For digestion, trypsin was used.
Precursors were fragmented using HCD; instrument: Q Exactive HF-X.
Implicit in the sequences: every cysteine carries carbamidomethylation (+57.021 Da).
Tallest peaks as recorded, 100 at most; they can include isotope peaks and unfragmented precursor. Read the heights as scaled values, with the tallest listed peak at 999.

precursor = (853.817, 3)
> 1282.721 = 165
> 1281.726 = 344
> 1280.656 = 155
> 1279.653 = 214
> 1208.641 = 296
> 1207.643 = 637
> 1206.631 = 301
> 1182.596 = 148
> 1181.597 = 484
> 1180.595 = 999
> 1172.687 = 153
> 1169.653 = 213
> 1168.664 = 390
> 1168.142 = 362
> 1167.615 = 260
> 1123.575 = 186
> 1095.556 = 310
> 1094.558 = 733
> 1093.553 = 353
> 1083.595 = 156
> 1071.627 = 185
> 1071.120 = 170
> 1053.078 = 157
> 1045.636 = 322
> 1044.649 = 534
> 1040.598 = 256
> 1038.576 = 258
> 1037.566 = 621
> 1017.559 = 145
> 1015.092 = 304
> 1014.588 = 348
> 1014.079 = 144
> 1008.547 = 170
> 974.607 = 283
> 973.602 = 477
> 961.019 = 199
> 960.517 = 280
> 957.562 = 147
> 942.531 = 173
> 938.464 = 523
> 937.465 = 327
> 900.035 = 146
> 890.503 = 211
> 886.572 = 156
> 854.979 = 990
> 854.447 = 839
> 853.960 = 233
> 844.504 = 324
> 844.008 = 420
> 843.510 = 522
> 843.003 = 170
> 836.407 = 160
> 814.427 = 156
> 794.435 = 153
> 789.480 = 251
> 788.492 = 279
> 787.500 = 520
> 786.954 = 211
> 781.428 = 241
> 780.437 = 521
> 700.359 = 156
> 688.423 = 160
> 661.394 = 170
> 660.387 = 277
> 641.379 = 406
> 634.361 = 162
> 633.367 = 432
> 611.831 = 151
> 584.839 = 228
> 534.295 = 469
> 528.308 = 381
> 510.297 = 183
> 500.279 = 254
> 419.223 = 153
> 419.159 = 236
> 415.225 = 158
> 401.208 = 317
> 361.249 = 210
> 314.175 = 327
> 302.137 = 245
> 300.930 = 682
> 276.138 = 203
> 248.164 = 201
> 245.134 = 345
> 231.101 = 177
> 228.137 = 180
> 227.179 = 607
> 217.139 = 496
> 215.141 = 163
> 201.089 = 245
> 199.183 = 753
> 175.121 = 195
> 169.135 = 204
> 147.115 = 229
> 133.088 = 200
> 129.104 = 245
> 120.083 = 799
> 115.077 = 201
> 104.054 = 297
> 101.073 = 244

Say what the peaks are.
147.115 y1 +K, 248.164 y2 +T, 361.249 y3 +L, 688.423 y6 +DVL, 787.500 y7 +V, 886.572 y8 +V, 973.602 y9 +S, 1044.649 y10 +A, 1172.687 y11 +Q, 660.387 y12^2 +F, 201.089 b2 +AE, 314.175 b3 +L, 129.104 y1-18, 611.831 b12-18^2, 101.073 immonium Q, 120.083 immonium F, 974.607 y9 13C

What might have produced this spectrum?
1. AELLNKNDLAASFQASVVDVLLTK (99%)
Likely interfering peptide: LLTEALGDKVQLVGDDLFVTNTAK, charge 3, m/z 854.15; its peaks: 227.179 b2, 528.308 b5, 534.295 y5, 633.367 y6, 780.437 y7, 1008.547 y9, 1123.575 y10, 1168.664 b11, 1180.595 y11